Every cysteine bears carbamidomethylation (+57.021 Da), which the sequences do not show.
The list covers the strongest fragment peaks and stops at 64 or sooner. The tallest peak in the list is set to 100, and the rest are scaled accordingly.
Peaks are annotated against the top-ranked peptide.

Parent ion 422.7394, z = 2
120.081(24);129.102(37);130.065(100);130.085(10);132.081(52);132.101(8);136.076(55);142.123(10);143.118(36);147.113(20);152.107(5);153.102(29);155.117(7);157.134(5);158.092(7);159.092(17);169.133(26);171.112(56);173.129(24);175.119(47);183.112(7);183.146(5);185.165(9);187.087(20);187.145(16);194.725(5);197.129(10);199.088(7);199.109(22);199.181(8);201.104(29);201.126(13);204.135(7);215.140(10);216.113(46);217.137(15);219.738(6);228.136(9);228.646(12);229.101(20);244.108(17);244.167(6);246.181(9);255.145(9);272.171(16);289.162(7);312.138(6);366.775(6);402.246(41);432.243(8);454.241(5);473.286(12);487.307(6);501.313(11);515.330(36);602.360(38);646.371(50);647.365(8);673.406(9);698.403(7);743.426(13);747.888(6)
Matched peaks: y(1) +R 175.119, y(2) +N 289.162, y(3) +L 402.246, y(4) +I 515.330, y(5) +M 646.371, y(6) +P 743.426, b(2) +TP 199.109, y(1)-NH3 158.092, b(3)-H2O 312.138, a(2) 171.112
Match: TPMILNR
Estimated confidence: very strong
Bond coverage: 6 of 6 | Order not fixed by the main ion series: none

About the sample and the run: Peptides were generated by digestion with trypsin. Acquired on Q Exactive HF with HCD.